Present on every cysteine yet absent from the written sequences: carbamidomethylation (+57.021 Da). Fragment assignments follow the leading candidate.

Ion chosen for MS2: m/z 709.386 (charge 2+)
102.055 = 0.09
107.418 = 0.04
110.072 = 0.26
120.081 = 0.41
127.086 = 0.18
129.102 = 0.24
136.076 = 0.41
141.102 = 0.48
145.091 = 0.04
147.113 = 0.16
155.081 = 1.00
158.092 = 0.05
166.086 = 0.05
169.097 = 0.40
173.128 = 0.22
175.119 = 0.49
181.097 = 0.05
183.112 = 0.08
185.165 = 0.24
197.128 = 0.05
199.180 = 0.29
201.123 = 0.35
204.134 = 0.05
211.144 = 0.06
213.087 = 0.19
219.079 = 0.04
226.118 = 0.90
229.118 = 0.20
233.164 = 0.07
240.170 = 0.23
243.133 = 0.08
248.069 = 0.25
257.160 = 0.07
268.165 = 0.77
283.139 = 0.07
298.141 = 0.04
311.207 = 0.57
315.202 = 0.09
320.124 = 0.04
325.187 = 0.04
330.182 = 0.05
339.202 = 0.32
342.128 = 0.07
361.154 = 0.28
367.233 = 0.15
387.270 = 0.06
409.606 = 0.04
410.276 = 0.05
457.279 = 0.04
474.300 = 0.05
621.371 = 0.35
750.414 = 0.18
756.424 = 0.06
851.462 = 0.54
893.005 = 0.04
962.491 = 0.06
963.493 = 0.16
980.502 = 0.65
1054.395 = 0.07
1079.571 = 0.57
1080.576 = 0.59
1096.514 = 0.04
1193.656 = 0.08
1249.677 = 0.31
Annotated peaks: 175.12 is y1, 387.27 is y3, 474.30 is y4, 621.37 is y5, 750.41 is y6, 851.46 is y7, 980.50 is y8, 1079.57 is y9, 1249.68 is y11, 169.10 is b2, 226.12 is b3, 339.20 is b4, 158.09 is y1-NH3, 257.16 is y2-NH3, 457.28 is y4-NH3, 962.49 is y8-H2O, 141.10 is a2, 311.21 is a4, 127.09 is PG-CO internal, 155.08 is PG internal, 173.13 is SL-CO internal, 183.11 is SL-H2O internal, 201.12 is SL internal, 229.12 is VE internal, 268.17 is PGL internal, 367.23 is PGLV internal, 102.06 is imm(E), 120.08 is imm(F), 1080.58 is y9 M+1
Leading candidate: APGLVETEFSLVR, 99%
Formula: C64H104N16O20 | Calculated monoisotopic mass: 1416.7613 Da | Cleavages seen: 10 of 12 | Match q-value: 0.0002 | From protein: NADP-dependent 3-hydroxy acid dehydrogenase (YMR226C, Q05016) | Residues: 197-209 | Protein's organism: Saccharomyces cerevisiae | Neutral mass: 1416.757 Da | Termini: one end was not made by the enzyme | Order taken from the database: A1-P2, L11-V12

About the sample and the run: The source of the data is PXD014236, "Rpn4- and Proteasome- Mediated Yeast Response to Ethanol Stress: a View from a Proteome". The origin of the sample is Saccharomyces cerevisiae. Sample details: medium: YPD. Proteins were cut into peptides with trypsin. Instrument used: Q Exactive HF.